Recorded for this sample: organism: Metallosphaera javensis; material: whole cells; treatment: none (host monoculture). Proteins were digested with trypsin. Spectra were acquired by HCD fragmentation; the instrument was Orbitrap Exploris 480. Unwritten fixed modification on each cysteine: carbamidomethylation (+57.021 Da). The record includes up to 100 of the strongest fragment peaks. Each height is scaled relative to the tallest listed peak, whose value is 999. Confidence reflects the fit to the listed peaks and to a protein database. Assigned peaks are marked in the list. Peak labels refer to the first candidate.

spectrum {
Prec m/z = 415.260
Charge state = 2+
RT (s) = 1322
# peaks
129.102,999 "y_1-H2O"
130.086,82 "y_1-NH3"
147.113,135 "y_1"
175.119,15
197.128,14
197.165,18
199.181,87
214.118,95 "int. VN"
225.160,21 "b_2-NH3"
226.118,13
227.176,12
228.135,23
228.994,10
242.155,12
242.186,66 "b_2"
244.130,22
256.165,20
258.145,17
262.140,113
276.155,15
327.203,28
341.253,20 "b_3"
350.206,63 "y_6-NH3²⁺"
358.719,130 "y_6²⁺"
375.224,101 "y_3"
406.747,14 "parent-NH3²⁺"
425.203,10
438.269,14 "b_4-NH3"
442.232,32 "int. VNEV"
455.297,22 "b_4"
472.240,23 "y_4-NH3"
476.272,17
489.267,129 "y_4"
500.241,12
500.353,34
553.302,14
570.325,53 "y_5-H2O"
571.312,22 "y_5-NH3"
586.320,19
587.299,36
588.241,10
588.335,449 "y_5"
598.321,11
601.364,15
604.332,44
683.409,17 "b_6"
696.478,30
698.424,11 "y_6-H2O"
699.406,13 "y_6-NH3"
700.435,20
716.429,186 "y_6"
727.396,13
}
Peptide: IKVNEVK
Confidence: moderate
Alternatives: none found